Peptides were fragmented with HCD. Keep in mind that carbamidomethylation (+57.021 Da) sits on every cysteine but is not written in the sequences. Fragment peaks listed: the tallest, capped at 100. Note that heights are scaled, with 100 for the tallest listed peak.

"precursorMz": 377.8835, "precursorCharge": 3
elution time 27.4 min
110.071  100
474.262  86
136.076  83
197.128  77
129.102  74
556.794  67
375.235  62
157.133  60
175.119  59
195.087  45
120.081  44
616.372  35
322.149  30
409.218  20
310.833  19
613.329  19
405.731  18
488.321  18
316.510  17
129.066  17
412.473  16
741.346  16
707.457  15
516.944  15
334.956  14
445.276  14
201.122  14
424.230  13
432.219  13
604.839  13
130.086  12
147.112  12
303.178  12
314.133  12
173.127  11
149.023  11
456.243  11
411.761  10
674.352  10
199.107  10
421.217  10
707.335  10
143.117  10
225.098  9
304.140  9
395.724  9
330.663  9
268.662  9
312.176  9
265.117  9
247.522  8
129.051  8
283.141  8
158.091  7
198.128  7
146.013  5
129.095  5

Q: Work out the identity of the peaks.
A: [(175.12, "y1"), (375.24, "y3"), (488.32, "y4"), (616.37, "y5"), (405.73, "y7^2+"), (474.26, "y8^2+"), (316.51, "y8^3+"), (158.09, "y1-17"), (157.13, "a2"), (110.07, "H immonium")]

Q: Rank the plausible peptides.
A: AIHGHQLSLR - 0.99